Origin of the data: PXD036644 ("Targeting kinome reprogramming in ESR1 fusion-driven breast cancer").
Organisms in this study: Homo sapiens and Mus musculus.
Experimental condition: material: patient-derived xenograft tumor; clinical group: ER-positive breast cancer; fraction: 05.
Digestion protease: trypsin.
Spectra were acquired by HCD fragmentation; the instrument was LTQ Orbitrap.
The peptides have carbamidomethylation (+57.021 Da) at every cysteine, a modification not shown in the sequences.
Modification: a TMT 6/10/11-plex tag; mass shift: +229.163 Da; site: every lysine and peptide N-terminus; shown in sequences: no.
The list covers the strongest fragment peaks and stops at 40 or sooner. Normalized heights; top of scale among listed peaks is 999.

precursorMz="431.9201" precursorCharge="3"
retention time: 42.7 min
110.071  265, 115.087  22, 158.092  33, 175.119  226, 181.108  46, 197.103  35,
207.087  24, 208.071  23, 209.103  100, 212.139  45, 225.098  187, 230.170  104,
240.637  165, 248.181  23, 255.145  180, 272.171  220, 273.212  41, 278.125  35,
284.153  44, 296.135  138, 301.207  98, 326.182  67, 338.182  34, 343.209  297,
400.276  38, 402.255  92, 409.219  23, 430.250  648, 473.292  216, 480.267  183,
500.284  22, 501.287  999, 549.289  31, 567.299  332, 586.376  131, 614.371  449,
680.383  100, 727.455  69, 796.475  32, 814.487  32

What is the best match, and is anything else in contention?
* AEALLSHAPR: high

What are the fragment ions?
y1 (175.119), y2 (272.171), y3 (343.209), y4 (480.267), y4^2 (240.637), y5 (567.299), y5^2 (284.153), y6 (680.383), b1 (301.207), b2 (430.250), b3 (501.287), b4 (614.371), b5 (727.455), b6 (814.487), y1-17 (158.092), y2-17 (255.145), y3-17 (326.182), y5-18 (549.289), b6-18 (796.475), a1 (273.212), a2 (402.255), a3 (473.292), a4 (586.376), HA-28 internal (181.108), SH-28 internal (197.103), SH-18 internal (207.087), HA internal (209.103), SH internal (225.098), SHA-18 internal (278.125), SHA internal (296.135), LSH internal (338.182), LSHA internal (409.219), Imm-H (110.071), tag ion (230.170)

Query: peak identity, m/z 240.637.
At m/z 240.637: y4^2, corresponding to the last 4 residues (HAPR), charge 2+.